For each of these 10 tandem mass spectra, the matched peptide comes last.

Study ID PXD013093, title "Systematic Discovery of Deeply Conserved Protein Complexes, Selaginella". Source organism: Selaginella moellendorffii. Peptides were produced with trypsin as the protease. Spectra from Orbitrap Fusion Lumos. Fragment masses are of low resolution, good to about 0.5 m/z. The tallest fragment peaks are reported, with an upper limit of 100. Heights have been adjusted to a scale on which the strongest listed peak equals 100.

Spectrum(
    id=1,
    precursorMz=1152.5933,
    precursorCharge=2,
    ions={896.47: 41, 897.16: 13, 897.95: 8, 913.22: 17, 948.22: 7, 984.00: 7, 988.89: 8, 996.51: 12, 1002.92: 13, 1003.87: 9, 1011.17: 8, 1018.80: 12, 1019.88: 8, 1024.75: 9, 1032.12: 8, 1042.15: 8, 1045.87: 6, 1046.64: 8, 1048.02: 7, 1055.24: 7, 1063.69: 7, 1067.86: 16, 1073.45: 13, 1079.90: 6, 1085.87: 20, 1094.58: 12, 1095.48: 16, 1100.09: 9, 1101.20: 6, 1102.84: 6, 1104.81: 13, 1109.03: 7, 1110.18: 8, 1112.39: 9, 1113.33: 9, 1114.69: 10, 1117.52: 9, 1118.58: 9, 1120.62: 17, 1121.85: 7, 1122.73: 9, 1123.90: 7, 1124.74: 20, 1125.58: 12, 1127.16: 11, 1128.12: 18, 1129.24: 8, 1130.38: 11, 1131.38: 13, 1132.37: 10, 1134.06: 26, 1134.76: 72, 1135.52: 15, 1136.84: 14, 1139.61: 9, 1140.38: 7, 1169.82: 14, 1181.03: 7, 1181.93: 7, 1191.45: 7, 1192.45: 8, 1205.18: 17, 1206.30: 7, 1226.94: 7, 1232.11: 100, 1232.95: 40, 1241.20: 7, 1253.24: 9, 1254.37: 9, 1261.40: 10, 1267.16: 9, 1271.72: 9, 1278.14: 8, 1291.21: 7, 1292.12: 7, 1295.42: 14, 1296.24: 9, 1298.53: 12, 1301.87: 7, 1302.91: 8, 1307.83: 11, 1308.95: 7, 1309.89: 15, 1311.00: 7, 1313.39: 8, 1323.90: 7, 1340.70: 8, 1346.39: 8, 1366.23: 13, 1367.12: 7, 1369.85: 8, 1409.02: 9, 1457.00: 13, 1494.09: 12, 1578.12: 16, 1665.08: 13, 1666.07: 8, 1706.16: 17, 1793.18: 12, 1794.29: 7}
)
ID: AVIEVSPDALELANEADTYRK - 90%
Molecular formula: C100H162N26O36 | Cleavages seen: 8 of 20 | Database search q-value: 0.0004
Fragment matches:
1124.74 b11
1706.16 y15
1067.86 y9 or y19^2
1309.89 y11
897.16 y16^2
1494.09 y13
996.51 y8
1793.18 y16
1125.58 b11 M+1
1117.52 y20^2
1011.17 y18^2
1794.29 y16 M+1
1311.00 y11 M+1

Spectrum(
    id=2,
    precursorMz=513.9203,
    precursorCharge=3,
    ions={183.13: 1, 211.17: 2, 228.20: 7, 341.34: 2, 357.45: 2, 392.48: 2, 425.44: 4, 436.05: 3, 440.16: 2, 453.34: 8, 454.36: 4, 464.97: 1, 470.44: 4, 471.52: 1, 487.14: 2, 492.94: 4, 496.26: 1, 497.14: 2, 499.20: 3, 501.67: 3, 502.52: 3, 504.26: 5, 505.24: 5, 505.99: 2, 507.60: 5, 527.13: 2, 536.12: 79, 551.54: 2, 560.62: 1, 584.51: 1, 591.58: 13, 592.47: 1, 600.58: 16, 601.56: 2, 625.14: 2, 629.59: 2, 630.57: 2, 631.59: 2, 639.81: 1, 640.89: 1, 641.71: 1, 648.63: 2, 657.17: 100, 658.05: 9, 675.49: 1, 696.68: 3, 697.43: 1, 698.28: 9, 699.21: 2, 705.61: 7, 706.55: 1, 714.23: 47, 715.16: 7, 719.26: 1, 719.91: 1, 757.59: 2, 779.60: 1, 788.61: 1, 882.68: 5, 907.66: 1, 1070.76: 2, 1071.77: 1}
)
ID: INLEPGQLM(ox)EHDK - 99%
Molecular formula: C65H106N18O23S | Cleavages seen: 4 of 12 | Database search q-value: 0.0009
Fragment matches:
657.17 y11^2
536.12 y9^2
714.23 y12^2
600.58 y10^2
591.58 y10-H2O^2
453.34 b4-NH3
228.20 b2
470.44 b4
1070.76 y9
341.34 b3
471.52 b4 M+1
1071.77 y9 M+1

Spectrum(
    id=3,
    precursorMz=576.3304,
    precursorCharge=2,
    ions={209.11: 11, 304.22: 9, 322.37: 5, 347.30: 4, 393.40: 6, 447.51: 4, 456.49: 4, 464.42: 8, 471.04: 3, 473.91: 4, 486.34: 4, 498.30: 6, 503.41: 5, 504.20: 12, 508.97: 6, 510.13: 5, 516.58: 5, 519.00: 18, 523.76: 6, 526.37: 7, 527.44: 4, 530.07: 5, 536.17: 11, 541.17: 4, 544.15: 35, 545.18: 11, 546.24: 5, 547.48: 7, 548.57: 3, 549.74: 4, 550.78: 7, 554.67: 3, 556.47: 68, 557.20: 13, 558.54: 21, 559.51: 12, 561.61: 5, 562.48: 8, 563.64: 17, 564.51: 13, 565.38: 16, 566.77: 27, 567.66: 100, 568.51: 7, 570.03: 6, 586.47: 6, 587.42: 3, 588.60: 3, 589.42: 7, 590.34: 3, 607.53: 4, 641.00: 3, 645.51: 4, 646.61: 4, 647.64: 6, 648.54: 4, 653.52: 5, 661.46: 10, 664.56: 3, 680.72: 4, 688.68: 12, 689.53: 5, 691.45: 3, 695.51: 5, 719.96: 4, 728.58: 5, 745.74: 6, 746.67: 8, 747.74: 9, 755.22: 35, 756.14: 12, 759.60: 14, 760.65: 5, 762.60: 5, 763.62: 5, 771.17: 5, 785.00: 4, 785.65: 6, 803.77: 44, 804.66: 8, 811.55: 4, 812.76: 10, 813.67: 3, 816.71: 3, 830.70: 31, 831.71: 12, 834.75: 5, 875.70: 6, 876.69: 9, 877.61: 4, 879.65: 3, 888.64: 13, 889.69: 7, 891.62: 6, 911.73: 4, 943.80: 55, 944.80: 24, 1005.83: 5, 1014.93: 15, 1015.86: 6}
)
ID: HALAAVTVANGK - 99%
Molecular formula: C50H86N16O15 | Cleavages seen: 9 of 11 | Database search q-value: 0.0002
Fragment matches:
567.66 precursor-H2O^2
943.80 y10
830.70 y9
944.80 y10 M+1
563.64 b6
1014.93 y11
759.60 y8
831.71 y9 M+1
688.68 y7
209.11 b2
812.76 y9-H2O
304.22 b3-H2O
464.42 b5
745.74 b8-H2O
393.40 b4
1015.86 y11 M+1
1005.83 b11
760.65 y8 M+1
834.75 b9
689.53 y7 M+1
322.37 b3
646.61 b7-H2O
816.71 b9-H2O
664.56 b7

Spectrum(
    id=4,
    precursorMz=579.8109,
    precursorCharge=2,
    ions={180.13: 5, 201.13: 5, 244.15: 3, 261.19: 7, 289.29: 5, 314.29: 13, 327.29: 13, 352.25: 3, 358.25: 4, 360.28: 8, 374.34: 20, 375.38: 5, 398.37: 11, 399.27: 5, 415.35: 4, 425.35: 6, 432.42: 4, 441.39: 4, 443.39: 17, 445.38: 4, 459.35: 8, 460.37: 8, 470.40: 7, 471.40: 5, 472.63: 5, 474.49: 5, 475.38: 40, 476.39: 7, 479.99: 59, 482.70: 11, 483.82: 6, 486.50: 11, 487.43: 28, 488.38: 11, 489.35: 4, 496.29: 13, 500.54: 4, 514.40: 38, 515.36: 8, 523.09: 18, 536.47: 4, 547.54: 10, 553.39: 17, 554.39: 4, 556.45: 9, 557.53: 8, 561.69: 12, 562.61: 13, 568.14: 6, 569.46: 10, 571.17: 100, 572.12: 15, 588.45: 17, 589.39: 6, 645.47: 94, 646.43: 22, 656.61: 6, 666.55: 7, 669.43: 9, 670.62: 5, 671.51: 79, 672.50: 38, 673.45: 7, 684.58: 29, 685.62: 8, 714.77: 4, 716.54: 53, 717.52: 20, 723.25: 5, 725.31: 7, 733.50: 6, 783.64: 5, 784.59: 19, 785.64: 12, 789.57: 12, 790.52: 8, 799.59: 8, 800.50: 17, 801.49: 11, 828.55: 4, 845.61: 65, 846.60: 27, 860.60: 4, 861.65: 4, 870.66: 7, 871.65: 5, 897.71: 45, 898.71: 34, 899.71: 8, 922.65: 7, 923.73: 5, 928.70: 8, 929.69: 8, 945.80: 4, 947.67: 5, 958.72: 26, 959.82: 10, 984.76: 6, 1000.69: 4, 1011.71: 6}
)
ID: SLIEAGIDANR - 99%
Molecular formula: C48H83N15O18 | Cleavages seen: 10 of 10 | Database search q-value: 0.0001
Fragment matches:
571.17 precursor-H2O^2
645.47 y6
845.61 y8
479.99 y9^2
716.54 y7
475.38 y4
514.40 b5
684.58 b7
846.60 y8 M+1
958.72 y9
646.43 y6 M+1
717.52 y7 M+1
553.39 b6-H2O
443.39 b4
588.45 y5
314.29 b3
959.82 y9 M+1
360.28 y3
515.36 b5 M+1
685.62 b7 M+1
799.59 b8
870.66 b9
666.55 b7-H2O
476.39 y4 M+1
425.35 b4-H2O
589.39 y5 M+1
984.76 b10
289.29 y2
828.55 y8-NH3
536.47 y10^2
554.39 b6-H2O M+1
415.35 a4

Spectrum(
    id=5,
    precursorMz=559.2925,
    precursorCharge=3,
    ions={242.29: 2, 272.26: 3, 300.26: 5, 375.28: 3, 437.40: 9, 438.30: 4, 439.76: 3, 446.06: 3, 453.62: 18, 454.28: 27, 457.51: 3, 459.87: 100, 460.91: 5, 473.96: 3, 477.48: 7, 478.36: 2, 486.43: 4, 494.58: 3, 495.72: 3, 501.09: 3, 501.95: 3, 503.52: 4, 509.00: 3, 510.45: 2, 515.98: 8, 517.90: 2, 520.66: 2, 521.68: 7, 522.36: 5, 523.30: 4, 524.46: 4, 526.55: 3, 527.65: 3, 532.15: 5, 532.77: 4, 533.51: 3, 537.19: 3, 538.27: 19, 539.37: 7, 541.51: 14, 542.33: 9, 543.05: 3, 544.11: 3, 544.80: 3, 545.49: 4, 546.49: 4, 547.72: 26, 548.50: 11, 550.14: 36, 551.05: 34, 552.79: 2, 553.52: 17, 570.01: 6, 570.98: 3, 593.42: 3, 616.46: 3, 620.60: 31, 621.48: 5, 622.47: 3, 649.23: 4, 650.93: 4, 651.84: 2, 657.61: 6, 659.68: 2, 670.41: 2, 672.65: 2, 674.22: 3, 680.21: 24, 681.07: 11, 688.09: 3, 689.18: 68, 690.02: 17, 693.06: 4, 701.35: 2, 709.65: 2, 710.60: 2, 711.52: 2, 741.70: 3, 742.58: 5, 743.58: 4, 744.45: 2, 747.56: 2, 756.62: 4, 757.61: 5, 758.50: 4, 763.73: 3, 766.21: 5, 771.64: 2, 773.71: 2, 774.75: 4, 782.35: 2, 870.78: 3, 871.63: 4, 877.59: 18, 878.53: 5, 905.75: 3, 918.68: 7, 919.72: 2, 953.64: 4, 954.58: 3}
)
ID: LWHTGKPVM(ox)AYTQK - 99%
Molecular formula: C77H118N20O20S | Cleavages seen: 4 of 13 | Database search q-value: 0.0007
Fragment matches:
459.87 y12^3
689.18 y12^2
620.60 y11^2
538.27 b4
553.52 precursor-H2O^3
541.51 y9^2
437.40 b3
300.26 b2

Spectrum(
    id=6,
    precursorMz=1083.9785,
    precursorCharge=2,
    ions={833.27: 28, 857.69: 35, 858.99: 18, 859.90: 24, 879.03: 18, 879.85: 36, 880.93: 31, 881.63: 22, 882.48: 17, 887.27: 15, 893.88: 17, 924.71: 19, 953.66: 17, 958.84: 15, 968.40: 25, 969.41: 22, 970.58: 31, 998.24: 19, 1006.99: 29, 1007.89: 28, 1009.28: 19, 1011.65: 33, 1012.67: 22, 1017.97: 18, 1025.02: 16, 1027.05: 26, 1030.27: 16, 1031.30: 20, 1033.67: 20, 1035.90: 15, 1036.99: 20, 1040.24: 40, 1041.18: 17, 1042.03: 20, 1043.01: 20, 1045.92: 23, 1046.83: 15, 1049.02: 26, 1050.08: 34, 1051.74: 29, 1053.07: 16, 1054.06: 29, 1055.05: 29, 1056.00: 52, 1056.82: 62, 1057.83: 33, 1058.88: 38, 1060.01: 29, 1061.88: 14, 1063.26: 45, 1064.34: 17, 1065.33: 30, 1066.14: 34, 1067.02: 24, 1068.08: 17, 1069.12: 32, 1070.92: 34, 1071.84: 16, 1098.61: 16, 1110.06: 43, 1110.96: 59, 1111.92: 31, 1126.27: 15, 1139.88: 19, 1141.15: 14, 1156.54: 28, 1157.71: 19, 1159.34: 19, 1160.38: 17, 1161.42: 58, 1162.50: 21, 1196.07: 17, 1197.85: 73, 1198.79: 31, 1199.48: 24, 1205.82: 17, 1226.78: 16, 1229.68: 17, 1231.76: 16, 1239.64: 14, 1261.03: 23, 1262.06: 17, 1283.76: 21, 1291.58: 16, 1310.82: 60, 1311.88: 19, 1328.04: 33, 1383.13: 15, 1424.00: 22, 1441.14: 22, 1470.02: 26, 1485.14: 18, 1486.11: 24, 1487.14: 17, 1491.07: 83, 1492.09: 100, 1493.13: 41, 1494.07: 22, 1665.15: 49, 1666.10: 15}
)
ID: NSDADPGSIIWSSEAM(ox)DLDK - 90%
Molecular formula: C90H139N23O37S | Cleavages seen: 6 of 19 | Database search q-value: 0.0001
Fragment matches:
1197.85 y10
1310.82 y11
1665.15 y15
857.69 b9
1011.65 y9
970.58 b10
1198.79 y10 M+1
833.27 y15^2
1424.00 y12
1012.67 y9 M+1
924.71 y8
1311.88 y11 M+1
953.66 b10-NH3
1226.78 b12-NH3
1666.10 y15 M+1

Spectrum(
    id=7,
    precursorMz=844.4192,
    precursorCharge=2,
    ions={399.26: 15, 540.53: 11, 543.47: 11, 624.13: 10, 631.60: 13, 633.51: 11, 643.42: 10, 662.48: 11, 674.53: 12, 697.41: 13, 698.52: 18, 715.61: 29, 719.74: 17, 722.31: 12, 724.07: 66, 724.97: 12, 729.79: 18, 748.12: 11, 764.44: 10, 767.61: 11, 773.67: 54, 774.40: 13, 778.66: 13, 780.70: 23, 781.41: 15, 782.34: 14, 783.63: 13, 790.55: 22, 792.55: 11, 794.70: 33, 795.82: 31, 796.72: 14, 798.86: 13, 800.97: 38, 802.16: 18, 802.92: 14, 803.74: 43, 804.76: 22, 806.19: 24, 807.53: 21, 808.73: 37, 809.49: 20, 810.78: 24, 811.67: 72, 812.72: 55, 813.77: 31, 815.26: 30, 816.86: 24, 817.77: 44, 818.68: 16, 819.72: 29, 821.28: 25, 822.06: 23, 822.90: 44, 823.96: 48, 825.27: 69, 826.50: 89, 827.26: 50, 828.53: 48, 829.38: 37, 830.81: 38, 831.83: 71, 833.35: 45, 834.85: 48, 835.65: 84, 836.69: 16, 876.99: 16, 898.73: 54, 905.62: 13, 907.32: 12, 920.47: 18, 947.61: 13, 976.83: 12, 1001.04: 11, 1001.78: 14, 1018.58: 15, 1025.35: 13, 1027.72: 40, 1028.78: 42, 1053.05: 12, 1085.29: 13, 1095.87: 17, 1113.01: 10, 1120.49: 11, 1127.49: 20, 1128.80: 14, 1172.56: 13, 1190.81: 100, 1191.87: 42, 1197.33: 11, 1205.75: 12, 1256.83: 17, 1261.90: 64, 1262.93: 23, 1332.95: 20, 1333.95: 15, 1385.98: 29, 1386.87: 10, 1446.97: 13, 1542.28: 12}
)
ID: AAVNAAYESHLEEGVK - 99%
Molecular formula: C73H114N20O26 | Cleavages seen: 11 of 15 | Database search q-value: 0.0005
Fragment matches:
1190.81 y10
835.65 precursor-H2O^2
811.67 y7
724.07 y13^2
1261.90 y11
773.67 y14^2
898.73 y8
1191.87 y10 M+1
1027.72 y9
1385.98 b13
1262.93 y11 M+1
790.55 b8
1332.95 y12
1256.83 b12
1333.95 y12 M+1
1446.97 y13
631.60 y11^2
674.53 y6
543.47 y5-H2O
633.51 a7
1386.87 b13 M+1

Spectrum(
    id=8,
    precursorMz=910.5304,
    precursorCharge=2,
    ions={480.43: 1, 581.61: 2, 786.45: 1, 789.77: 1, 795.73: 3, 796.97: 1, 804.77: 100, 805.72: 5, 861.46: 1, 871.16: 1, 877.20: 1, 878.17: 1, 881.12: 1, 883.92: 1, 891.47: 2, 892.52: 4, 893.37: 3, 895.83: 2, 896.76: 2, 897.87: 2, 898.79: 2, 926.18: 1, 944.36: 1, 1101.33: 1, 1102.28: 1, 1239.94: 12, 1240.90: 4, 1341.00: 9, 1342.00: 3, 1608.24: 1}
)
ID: VLPGITPLLDALEEIAR - 90%
Molecular formula: C83H142N20O25 | Cleavages seen: 3 of 16 | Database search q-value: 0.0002
Fragment matches:
804.77 y15^2
1239.94 y11
1341.00 y12
1240.90 y11 M+1
1342.00 y12 M+1
795.73 y15-H2O^2
898.79 y8-H2O
581.61 b6

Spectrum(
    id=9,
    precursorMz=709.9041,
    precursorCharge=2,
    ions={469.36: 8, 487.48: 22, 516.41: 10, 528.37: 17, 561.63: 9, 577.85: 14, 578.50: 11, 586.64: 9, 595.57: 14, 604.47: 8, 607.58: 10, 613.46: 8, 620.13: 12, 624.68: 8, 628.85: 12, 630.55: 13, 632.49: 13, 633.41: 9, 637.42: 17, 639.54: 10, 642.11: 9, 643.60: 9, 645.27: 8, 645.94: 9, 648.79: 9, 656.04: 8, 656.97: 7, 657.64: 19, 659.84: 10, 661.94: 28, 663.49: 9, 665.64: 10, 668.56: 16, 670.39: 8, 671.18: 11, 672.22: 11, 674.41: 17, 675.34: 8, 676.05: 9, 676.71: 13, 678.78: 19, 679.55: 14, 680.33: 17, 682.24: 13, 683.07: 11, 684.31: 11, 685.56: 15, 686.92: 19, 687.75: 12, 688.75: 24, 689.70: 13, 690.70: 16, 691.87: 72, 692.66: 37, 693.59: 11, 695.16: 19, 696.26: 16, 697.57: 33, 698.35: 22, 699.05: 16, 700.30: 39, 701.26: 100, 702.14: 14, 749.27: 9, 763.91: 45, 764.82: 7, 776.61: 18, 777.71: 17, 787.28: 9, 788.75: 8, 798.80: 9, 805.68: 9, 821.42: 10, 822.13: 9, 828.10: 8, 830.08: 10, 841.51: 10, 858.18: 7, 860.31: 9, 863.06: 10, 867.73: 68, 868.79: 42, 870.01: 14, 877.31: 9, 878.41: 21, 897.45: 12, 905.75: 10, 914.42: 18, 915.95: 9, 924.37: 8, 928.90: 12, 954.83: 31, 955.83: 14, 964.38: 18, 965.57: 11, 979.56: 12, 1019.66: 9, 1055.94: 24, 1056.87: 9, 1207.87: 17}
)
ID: YTVTSPIAVKPSR - 99%
Molecular formula: C64H107N17O19 | Cleavages seen: 5 of 12 | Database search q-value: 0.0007
Fragment matches:
701.26 precursor-H2O^2
867.73 y8
868.79 y8 M+1
954.83 y9
487.48 y4
657.64 y6
955.83 y9 M+1
586.64 y5

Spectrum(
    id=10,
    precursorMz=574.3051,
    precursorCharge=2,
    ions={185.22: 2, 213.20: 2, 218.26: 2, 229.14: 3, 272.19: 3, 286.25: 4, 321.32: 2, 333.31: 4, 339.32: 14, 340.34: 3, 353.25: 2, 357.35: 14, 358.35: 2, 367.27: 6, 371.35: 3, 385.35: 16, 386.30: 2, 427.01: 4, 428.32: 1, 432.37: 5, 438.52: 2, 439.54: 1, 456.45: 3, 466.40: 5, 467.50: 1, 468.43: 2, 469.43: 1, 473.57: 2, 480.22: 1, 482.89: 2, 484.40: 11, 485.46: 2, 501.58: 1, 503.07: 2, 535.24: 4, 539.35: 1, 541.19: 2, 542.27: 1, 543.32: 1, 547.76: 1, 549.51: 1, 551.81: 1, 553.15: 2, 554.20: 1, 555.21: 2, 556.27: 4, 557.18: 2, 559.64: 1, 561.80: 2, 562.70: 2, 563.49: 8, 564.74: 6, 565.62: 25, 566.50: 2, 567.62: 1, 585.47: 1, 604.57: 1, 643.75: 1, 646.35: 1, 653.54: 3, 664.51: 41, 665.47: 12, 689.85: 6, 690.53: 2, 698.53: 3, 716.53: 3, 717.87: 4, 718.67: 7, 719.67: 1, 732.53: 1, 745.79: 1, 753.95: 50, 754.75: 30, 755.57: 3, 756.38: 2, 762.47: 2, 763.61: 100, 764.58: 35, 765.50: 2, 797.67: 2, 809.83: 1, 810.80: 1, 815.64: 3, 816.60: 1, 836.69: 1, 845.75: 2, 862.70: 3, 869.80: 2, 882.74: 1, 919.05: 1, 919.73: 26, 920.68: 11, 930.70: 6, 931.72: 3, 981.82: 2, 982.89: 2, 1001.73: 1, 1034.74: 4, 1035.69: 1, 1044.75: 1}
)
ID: LDGVVTMVDAK - 99%
Molecular formula: C49H86N12O17S | Cleavages seen: 9 of 10 | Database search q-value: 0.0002
Fragment matches:
763.61 y7
664.51 y6
764.58 y7 M+1
919.73 y9
565.62 precursor-H2O^2
385.35 b4
357.35 a4
665.47 y6 M+1
484.40 b5
920.68 y9 M+1
563.49 y5
930.70 b9
466.40 b5-H2O
432.37 y4
1034.74 y10
286.25 b3
333.31 y3
456.45 a5
698.53 b7-H2O
862.70 y8
931.72 b9 M+1
815.64 b8
716.53 b7
485.46 b5 M+1
386.30 b4 M+1
816.60 b8 M+1
467.50 b5-H2O M+1
1035.69 y10 M+1